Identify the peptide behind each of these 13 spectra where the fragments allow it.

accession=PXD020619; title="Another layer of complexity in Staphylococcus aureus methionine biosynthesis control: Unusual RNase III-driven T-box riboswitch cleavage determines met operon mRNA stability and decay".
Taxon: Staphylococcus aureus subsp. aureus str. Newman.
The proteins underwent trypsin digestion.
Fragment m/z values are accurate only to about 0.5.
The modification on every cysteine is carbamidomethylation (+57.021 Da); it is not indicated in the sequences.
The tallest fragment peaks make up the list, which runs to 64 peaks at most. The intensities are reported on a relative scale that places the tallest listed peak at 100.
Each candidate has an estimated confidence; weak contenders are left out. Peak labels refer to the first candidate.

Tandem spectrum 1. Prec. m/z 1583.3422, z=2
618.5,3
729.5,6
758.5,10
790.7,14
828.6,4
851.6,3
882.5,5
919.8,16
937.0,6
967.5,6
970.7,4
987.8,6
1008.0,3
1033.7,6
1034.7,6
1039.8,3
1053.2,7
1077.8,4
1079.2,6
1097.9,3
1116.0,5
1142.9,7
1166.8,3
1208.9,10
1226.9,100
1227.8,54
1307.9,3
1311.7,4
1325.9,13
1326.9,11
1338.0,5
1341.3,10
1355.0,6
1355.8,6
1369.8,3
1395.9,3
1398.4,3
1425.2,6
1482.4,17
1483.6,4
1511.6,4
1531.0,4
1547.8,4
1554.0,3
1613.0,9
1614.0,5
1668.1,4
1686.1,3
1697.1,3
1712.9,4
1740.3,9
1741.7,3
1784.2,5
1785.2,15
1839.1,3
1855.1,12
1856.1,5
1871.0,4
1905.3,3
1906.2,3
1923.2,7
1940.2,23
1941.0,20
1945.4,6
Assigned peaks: 618.5 is b6; 790.7 is y7; 919.8 is y8; 1097.9 is b11-H2O; 1208.9 is y11-H2O; 1226.9 is y11; 1227.8 is y11+i; 1307.9 is y12-H2O; 1311.7 is b13; 1325.9 is y12; 1326.9 is y12+i; 1355.0 is a14; 1425.2 is y13; 1554.0 is b16; 1613.0 is y15; 1614.0 is y15+i; 1668.1 is b17-NH3; 1784.2 is y17; 1855.1 is y18; 1856.1 is y18+i; 1923.2 is b20-NH3; 1940.2 is b20; 1941.0 is b20+i
ID: FGNDIAGVIVEPVAGNMGVVPPIEGFLQGLR, probability 0.90

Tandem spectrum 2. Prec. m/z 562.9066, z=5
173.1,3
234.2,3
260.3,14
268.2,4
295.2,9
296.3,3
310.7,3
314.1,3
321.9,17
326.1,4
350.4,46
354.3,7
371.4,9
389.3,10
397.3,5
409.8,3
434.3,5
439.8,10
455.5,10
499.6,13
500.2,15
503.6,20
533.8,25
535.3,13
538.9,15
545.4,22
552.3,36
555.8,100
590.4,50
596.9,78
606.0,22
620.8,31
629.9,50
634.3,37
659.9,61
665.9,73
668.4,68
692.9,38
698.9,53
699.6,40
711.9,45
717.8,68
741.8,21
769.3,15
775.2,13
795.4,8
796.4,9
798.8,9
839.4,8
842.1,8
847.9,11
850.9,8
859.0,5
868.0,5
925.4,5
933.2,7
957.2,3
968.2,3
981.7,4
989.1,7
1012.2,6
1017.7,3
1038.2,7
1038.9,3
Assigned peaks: 173.1 is a2; 260.3 is y2; 295.2 is y5²⁺; 314.1 is b3; 389.3 is y3; 499.6 is b9²⁺ or b13³⁺; 665.9 is b17³⁺; 668.4 is b6; 698.9 is b18³⁺; 717.8 is b19³⁺; 769.3 is a7 or b21-H2O³⁺; 775.2 is b21³⁺; 989.1 is b17-H2O²⁺
ID: EALPKEEAEKLKEQLEEVGATVEIK, probability 0.45 or EALPKEEAEKLKEQLEEVGATVELK, probability 0.45

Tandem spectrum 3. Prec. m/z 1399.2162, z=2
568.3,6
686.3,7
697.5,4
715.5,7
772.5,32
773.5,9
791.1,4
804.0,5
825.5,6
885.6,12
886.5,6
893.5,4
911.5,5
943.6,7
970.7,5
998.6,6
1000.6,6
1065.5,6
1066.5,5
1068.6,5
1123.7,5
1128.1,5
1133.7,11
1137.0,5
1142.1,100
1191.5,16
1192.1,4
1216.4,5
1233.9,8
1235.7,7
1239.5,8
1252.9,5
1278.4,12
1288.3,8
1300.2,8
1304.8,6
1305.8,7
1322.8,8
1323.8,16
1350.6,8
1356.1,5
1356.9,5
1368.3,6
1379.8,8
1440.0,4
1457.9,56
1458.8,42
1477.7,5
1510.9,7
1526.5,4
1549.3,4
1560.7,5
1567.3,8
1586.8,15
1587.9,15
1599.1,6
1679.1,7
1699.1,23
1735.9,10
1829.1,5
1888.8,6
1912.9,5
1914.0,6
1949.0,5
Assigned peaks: 697.5 is y7-H2O; 715.5 is y7; 772.5 is y8; 773.5 is y8+i; 885.6 is y9; 886.5 is y9+i; 970.7 is b9; 998.6 is y10; 1065.5 is b10-H2O; 1068.6 is y11-NH3; 1191.5 is y22²⁺; 1278.4 is y24²⁺; 1322.8 is b12-H2O; 1323.8 is b12-NH3; 1440.0 is y14-H2O; 1457.9 is y14; 1458.8 is y14+i; 1586.8 is y15; 1587.9 is y15+i; 1912.9 is b17; 1914.0 is b17+i
ID: EISSVPENNLQEPQFSLLGPALEASK, probability 0.90

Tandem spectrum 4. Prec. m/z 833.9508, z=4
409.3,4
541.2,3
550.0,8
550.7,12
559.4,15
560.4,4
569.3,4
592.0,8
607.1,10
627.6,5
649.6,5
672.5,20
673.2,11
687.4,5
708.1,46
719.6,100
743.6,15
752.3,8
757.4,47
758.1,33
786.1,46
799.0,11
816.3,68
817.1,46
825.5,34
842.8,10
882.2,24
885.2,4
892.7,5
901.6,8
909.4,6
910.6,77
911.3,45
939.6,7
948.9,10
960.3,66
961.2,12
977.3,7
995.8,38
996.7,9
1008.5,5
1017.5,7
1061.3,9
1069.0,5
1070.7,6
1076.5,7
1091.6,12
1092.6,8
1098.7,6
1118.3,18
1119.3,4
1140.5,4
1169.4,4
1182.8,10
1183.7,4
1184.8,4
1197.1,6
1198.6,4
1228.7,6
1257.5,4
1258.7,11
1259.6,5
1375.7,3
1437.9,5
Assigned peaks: 550.0 is b10²⁺; 550.7 is y15³⁺; 559.4 is y4; 560.4 is y4+i; 592.0 is y10²⁺; 607.1 is b11²⁺; 672.5 is b12²⁺; 708.1 is b13²⁺ or y20³⁺; 719.6 is y13²⁺; 757.4 is b14²⁺ or b7-H2O; 786.1 is b15²⁺; 825.5 is y15²⁺; 842.8 is b16²⁺; 882.2 is y16²⁺ or b17-H2O²⁺; 901.6 is y17-H2O²⁺; 910.6 is y17²⁺; 948.9 is b18²⁺; 960.3 is y18²⁺; 977.3 is b19²⁺; 995.8 is y19²⁺; 1061.3 is y20²⁺; 1069.0 is y30³⁺; 1070.7 is a10; 1098.7 is b10; 1118.3 is y21²⁺; 1182.8 is y10; 1183.7 is y10+i; 1375.7 is y26-H2O²⁺; 1437.9 is y13
ID: KIEHGPLPLINMAVGIPDGPTPQGIIDHFQK, probability 0.90

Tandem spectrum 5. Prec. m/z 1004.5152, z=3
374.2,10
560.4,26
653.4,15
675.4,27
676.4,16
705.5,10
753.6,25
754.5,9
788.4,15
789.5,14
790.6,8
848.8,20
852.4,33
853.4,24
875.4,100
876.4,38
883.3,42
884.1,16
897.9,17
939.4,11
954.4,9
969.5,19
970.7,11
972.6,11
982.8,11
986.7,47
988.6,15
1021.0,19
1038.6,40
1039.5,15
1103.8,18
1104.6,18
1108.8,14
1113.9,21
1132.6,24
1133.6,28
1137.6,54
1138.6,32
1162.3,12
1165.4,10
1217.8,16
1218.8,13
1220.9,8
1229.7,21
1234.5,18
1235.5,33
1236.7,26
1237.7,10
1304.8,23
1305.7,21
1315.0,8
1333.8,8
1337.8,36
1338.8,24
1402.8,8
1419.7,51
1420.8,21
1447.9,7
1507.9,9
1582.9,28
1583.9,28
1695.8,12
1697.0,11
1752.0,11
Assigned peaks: 374.2 is y3; 560.4 is a5; 675.4 is a6; 788.4 is y7-NH3; 1132.6 is b10; 1133.6 is y10-H2O; 1304.8 is a12; 1419.7 is b26²⁺; 1447.9 is b13; 1507.9 is y13
ID: LVVLYDSNDISLDGELNKAFSENTKAR, probability 0.90

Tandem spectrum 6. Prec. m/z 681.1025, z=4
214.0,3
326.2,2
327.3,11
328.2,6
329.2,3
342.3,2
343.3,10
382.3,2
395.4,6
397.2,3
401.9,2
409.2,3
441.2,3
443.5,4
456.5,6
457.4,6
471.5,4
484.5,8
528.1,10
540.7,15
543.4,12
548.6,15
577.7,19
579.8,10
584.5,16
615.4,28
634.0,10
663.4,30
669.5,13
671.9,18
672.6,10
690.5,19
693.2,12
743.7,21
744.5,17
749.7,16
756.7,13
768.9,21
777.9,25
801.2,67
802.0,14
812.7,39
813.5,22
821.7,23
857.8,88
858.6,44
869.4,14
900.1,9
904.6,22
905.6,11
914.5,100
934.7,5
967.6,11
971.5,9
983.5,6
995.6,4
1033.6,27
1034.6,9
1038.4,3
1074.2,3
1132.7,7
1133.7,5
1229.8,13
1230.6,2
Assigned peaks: 484.5 is b8²⁺; 584.5 is b10²⁺; 663.4 is y13²⁺ or b12²⁺; 749.7 is y15²⁺ or b14²⁺; 768.9 is y16-H2O²⁺; 777.9 is y16²⁺; 821.7 is y17²⁺; 967.6 is b8; 983.5 is y9
ID: EHFPEVEVISGTATAGIPHAAFIAEK, probability 0.90

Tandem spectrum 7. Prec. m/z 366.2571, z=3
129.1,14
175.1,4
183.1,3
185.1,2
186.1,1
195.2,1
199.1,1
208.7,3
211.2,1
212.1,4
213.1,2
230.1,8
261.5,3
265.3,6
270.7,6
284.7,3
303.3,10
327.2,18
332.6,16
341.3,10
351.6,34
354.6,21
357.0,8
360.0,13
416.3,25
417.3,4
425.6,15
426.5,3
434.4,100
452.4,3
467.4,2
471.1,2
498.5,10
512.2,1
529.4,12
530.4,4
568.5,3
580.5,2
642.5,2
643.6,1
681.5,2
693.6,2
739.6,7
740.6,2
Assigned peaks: 175.1 is y1; 208.7 is y3²⁺; 212.1 is b2-H2O; 230.1 is b2; 265.3 is y4²⁺; 284.7 is b5²⁺; 303.3 is y2; 341.3 is b6²⁺ or b3-NH3; 416.3 is y3; 417.3 is y3+i; 434.4 is y7²⁺; 498.5 is y8²⁺; 529.4 is y4; 530.4 is y4+i; 568.5 is b5; 642.5 is y5; 643.6 is y5+i; 681.5 is b6; 739.6 is y6; 740.6 is y6+i
ID: TKKPILLKR, probability 0.99

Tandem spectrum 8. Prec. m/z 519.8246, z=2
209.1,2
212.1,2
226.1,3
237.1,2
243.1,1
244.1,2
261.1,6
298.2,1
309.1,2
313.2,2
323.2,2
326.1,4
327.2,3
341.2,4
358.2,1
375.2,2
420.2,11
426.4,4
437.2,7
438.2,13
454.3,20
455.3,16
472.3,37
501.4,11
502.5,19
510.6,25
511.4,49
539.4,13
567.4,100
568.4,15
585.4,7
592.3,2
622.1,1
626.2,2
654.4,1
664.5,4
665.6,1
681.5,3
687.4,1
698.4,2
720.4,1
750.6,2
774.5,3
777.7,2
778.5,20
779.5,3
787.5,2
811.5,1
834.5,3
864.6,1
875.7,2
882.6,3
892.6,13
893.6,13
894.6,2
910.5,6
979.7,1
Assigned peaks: 244.1 is y2-NH3; 261.1 is y2; 341.2 is b3; 375.2 is y3; 426.4 is a4; 437.2 is b4-NH3; 454.3 is b4; 472.3 is y4; 510.6 is precursor-H2O²⁺; 539.4 is a5; 567.4 is b5; 568.4 is b5+i; 585.4 is y5; 664.5 is b6; 665.6 is b6+i; 681.5 is y6-NH3; 698.4 is y6; 778.5 is b7; 779.5 is b7+i; 882.6 is y8; 892.6 is b8
ID: RAIILPNNK, probability 0.99

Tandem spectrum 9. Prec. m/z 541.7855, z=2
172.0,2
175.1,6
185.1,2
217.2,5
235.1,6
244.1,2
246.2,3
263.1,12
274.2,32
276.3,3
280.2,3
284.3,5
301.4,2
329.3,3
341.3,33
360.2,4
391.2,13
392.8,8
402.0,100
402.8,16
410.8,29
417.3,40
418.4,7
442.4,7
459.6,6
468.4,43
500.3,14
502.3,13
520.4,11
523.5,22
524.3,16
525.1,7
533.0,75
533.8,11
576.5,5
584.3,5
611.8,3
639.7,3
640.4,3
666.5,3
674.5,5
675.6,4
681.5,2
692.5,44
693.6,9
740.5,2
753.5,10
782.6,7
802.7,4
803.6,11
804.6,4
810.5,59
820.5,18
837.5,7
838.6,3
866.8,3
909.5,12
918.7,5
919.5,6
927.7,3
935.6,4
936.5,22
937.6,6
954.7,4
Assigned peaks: 235.1 is a2; 246.2 is y2; 263.1 is b2; 360.2 is y3; 391.2 is b3; 417.3 is y4; 418.4 is y4+i; 468.4 is y8²⁺; 520.4 is b4-H2O; 533.0 is precursor-H2O²⁺; 666.5 is b5; 674.5 is y6-H2O; 692.5 is y6; 693.6 is y6+i; 803.6 is y7-NH3; 804.6 is y7-NH3+i; 820.5 is y7; 837.5 is b7; 838.6 is b7+i; 919.5 is b8-NH3; 935.6 is y8; 936.5 is b8; 937.6 is b8+i
ID: FDQFKGNVK, probability 0.99

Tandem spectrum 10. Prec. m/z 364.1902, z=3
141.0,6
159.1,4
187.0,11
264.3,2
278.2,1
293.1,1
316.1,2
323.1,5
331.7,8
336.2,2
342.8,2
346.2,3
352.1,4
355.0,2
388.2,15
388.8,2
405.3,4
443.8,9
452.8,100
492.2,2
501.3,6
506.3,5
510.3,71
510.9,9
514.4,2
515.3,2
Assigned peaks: 159.1 is a2; 187.0 is b2; 331.7 is y5²⁺; 388.2 is y6²⁺; 443.8 is y7-H2O²⁺; 452.8 is y7²⁺; 501.3 is y8-H2O²⁺; 506.3 is y4; 510.3 is y8²⁺
ID: ADEIRDMLK, probability 0.99

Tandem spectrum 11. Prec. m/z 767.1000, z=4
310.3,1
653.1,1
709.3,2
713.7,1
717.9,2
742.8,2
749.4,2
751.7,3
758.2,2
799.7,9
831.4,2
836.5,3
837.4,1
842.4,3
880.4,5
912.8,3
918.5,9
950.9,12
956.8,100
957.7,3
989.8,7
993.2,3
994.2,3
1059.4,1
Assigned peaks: 709.3 is b7-H2O; 751.7 is b14²⁺; 799.7 is y21³⁺ or b15-H2O²⁺; 842.4 is y22³⁺; 880.4 is y23³⁺; 918.5 is y24³⁺; 956.8 is y25³⁺; 989.8 is y26³⁺; 994.2 is y16²⁺
ID: VVDNNQGGGTHYYPNNHGKFDSQPEYK, probability 0.90

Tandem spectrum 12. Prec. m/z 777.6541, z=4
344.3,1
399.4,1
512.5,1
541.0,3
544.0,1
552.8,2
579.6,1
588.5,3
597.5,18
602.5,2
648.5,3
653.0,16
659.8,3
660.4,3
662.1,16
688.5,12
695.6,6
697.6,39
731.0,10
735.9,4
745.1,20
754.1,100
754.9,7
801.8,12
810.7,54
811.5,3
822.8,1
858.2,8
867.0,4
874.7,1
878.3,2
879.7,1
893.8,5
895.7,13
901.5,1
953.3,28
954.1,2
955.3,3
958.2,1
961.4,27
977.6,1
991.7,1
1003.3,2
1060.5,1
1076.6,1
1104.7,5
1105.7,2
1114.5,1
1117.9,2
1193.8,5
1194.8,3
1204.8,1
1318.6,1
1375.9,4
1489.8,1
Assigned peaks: 541.0 is y15³⁺; 552.8 is b10²⁺; 597.5 is y11²⁺ or y17³⁺; 602.5 is b11²⁺; 653.0 is y12-H2O²⁺; 659.8 is b12²⁺; 662.1 is y12²⁺; 688.5 is b13²⁺; 697.6 is y13²⁺; 735.9 is b14-H2O²⁺; 745.1 is b14²⁺ or y14-H2O²⁺; 754.1 is y14²⁺; 801.8 is b15²⁺ or y15-H2O²⁺; 810.7 is y15²⁺; 867.0 is y16²⁺; 893.8 is b17²⁺; 895.7 is y17²⁺; 953.3 is y18²⁺; 961.4 is y27³⁺; 1104.7 is b10; 1105.7 is b10+i; 1193.8 is y11; 1194.8 is y11+i
ID: LLADKGYLDDVDGLIIAEPTGSGIYYAHK, probability 0.90

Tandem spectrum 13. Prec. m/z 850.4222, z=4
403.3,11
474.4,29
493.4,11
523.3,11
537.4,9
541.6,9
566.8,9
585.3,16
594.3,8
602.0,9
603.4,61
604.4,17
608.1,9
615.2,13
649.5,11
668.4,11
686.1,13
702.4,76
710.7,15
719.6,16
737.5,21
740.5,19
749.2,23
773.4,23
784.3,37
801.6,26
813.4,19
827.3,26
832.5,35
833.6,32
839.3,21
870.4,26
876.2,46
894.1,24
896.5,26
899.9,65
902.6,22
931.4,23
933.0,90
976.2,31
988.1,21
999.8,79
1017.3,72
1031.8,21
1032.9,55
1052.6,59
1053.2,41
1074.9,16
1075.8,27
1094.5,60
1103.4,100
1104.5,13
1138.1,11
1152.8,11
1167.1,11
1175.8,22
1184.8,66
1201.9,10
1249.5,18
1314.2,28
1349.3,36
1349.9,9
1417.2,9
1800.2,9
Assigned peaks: 403.3 is y3; 474.4 is y4; 603.4 is y5; 604.4 is y5+i; 702.4 is y6; 773.4 is y7; 876.2 is b23³⁺; 899.9 is b24³⁺; 902.6 is y8; 933.0 is b25³⁺; 976.2 is b26³⁺; 999.8 is b27³⁺; 1017.3 is b18²⁺; 1031.8 is y9; 1032.9 is b28³⁺; 1052.6 is b19²⁺; 1075.8 is b29³⁺; 1103.4 is b20²⁺; 1175.8 is b21-H2O²⁺; 1184.8 is b21²⁺; 1249.5 is b22²⁺; 1349.3 is b24²⁺
ID: EALETYKDDIIFSIGHTVATYEEAVEAVER, probability 0.99